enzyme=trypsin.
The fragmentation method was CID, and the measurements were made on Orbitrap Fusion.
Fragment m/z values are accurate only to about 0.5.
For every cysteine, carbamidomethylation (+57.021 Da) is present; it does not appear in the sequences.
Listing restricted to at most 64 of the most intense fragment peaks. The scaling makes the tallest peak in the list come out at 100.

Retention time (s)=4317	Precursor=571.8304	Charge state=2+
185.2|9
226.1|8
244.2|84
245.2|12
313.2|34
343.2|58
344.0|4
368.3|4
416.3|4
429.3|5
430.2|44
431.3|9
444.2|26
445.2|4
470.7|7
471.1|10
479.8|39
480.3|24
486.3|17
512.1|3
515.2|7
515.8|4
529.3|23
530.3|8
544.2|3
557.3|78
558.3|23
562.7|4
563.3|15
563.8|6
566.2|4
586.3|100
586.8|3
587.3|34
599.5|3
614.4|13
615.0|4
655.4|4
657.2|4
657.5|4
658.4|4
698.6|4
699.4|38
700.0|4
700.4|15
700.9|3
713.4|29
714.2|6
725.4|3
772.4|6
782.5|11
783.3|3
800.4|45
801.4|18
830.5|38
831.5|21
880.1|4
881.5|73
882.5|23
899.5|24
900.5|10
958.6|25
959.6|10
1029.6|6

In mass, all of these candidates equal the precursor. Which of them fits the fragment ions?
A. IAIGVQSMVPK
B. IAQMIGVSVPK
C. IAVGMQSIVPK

IAQMIGVSVPK, listed as B.

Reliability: high, 99%
Annotated peaks:
b2	185.2
y2-H2O	226.1
y2	244.2
b3	313.2
y3	343.2
a4	416.3
y4	430.2
y4 isotope	431.3
b4	444.2
b4 isotope	445.2
y9++	479.8
y5	529.3
y5 isotope	530.3
b5	557.3
b5 isotope	558.3
y6	586.3
b6	614.4
y7	699.4
b7	713.4
a8	772.4
b8-H2O	782.5
b8-H2O isotope	783.3
b8	800.4
b8 isotope	801.4
y8	830.5
y8 isotope	831.5
b9-H2O	881.5
b9	899.5
b9 isotope	900.5
y9	958.6
y9 isotope	959.6
y10	1029.6